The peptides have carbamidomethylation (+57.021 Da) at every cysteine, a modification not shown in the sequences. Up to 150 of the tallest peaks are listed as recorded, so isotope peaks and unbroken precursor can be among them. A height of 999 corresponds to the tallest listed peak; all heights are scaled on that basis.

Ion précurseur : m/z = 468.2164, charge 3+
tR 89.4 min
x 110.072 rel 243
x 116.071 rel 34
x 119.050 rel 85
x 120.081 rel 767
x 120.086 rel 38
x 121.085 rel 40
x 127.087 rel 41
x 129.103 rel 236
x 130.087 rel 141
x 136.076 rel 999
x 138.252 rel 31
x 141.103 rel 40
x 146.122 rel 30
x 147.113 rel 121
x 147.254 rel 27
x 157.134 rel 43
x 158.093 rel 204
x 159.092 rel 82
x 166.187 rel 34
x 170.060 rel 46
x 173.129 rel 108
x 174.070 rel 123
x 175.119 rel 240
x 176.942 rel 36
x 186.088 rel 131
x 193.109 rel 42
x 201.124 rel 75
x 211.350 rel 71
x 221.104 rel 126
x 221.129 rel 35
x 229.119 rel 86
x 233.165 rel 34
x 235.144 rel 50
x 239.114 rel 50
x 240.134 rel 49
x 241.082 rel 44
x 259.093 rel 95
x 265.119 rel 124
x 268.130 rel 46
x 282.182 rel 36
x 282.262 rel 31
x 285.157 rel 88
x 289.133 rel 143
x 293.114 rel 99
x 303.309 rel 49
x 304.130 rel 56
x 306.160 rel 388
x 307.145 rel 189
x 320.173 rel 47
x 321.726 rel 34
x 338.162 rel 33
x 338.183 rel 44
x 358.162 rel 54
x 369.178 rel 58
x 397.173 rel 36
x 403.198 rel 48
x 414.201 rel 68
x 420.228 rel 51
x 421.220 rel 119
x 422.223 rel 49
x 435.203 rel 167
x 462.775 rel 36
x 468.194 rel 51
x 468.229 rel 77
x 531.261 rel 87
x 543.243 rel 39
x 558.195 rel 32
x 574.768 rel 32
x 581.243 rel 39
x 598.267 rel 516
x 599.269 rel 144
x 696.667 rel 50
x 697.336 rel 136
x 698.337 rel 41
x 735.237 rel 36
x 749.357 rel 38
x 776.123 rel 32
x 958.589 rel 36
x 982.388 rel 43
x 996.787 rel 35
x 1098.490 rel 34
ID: NAVEEYVYEMR [near certain]
Modified residues: none; Calculated monoisotopic mass: 1401.6235 Da; Bonds covered: 9 of 10; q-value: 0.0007; Organism: Mus musculus; Precursor neutral mass: 1401.627 Da
Fragment ions:
136.076: immonium Y
598.267: y4
306.160: y2
175.119: y1
158.093: a2
435.203: y3
599.269: y4 iso1
289.133: y2-NH3
697.336: y5
186.088: b2
265.119: internal-EY-CO
293.114: internal-EY
259.093: internal-EE
285.157: b3
229.119: internal-VE
201.124: internal-VE-CO
414.201: b4
358.162: internal-VEE
268.130: b3-NH3
241.082: internal-EE-H2O
698.337: y5 iso1
581.243: y4-NH3
543.243: b5
397.173: b4-NH3

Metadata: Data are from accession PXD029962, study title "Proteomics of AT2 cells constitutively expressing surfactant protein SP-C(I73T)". Organism: Mus musculus. Recorded for this sample: strain: C57BL/6J; material: isolated lung alveolar type 2 cells; genotype: Sftpc I73T knock-in (I73T/CreERT). Protease: trypsin. The instrument was Q Exactive HF, and the fragmentation method was HCD.